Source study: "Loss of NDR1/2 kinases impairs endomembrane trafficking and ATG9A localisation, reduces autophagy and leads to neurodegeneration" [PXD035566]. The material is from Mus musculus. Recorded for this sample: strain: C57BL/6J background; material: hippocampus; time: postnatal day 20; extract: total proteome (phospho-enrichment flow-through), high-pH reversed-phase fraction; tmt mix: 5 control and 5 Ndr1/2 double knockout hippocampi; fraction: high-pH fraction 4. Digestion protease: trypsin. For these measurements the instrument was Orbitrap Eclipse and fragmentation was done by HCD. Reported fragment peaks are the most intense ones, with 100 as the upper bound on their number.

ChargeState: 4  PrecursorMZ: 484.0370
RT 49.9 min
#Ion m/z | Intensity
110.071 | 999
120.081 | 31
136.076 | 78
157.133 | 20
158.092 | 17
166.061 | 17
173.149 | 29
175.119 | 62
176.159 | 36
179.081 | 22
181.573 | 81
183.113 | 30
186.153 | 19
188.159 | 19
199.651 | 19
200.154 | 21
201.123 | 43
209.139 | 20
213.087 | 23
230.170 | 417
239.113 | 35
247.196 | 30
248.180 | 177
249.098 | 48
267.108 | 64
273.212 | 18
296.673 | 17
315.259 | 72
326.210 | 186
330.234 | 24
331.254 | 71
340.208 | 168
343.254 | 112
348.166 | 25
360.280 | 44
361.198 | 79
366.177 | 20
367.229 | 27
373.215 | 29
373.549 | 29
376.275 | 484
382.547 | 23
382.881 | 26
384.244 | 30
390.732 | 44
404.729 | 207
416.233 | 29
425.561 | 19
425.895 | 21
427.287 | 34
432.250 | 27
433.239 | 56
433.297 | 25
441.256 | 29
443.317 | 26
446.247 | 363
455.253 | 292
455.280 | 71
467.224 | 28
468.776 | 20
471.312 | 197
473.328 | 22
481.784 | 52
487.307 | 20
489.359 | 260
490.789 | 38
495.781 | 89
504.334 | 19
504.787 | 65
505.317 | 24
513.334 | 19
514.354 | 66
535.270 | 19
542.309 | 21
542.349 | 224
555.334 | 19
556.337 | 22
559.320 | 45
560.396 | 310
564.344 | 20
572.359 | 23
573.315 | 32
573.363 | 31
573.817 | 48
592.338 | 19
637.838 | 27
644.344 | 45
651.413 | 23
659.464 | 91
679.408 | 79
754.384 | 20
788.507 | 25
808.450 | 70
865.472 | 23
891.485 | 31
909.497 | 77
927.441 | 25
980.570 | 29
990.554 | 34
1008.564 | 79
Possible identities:
1. [TMT6plex]-LQAHETVHEVALK[TMT6plex]: secure
Elemental formula: C81[13C]8H147N21[15N]2O24; From protein: Kinesin heavy chain isoform 5A (Kif5a, P33175); Position in protein: 671-683; Taxon: Mus musculus; Precursor neutral mass: 1932.119 Da; Order not shown by the fragments: none
Matched peaks: 376.275 y1; 489.359 y2; 560.396 y3; 659.464 y4; 330.234 y4(2+); 788.507 y5; 343.254 b1; 471.312 b2; 542.349 b3; 679.408 b4; 340.208 b4(2+); 808.450 b5; 404.729 b5(2+); 909.497 b6; 455.253 b6(2+); 1008.564 b7; 504.787 b7(2+); 573.315 b8(2+); 382.547 b8(3+); 637.838 b9(2+); 425.561 b9(3+); 891.485 b6-H2O; 446.247 b6-H2O(2+); 990.554 b7-H2O; 495.781 b7-H2O(2+); 315.259 a1; 443.317 a2; 514.354 a3; 651.413 a4; 980.570 a7; 183.113 TV-H2O internal; 201.123 TV internal; 239.113 HE-CO internal; 249.098 HE-H2O internal; 267.108 HE internal; 348.166 VHE-H2O internal; 366.177 VHE internal; 467.224 HETV internal; 110.071 imm H; 230.170 tag ion; 382.881 b8(3+) 13C; 425.895 b9(3+) 13C